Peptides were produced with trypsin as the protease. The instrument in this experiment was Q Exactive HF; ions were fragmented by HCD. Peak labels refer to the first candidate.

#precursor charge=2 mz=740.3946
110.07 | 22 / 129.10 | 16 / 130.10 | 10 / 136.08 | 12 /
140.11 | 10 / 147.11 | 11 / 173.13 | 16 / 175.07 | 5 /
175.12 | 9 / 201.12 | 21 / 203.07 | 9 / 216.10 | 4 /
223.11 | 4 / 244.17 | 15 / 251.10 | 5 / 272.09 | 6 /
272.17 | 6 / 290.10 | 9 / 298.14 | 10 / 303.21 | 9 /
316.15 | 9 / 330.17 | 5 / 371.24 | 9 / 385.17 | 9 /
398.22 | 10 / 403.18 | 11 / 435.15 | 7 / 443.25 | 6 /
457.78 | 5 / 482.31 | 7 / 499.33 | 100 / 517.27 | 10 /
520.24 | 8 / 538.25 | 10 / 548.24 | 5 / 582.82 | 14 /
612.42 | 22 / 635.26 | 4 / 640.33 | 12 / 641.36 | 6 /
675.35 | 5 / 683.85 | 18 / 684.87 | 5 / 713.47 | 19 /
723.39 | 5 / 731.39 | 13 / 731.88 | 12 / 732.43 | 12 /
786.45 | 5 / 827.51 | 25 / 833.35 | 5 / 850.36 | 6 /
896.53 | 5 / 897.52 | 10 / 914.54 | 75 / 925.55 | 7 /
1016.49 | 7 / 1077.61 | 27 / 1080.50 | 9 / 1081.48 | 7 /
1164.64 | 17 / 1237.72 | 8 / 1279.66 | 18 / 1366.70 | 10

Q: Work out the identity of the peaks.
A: 147.11 = y_1 +K, 303.21 = y_2 +R, 499.33 = y_4 +PV, 612.42 = y_5 +L, 713.47 = y_6 +T, 827.51 = y_7 +N, 914.54 = y_8 +S, 457.78 = y_8 2+, 1077.61 = y_9 +Y, 1164.64 = y_10 +S, 582.82 = y_10 2+, 1279.66 = y_11 +D, 640.33 = y_11 2+, 1366.70 = y_12 +S, 683.85 = y_12 2+, 201.12 = b_2 +LS, 316.15 = b_3 +D, 403.18 = b_4 +S, 129.10 = y_1-H2O, 482.31 = y_4-NH3, 896.53 = y_8-H2O, 897.52 = y_8-NH3, 298.14 = b_3-H2O, 385.17 = b_4-H2O, 548.24 = b_5-H2O, 635.26 = b_6-H2O, 850.36 = b_8-H2O, 173.13 = a_2, 731.39 = p-H2O 2+, 731.88 = p-NH3 2+, 175.07 = internal-SD-CO, 203.07 = internal-SD, 216.10 = internal-NT, 223.11 = internal-SY-CO, 251.10 = internal-SY, 272.09 = internal-SDS-H2O, 290.10 = internal-SDS, 136.08 = Y immonium

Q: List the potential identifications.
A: LSDSYSNTLPVRK, confident, 99%

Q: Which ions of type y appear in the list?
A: y1, y2, y4, y5, y6, y7, y8, y9, y10, y11 and y12.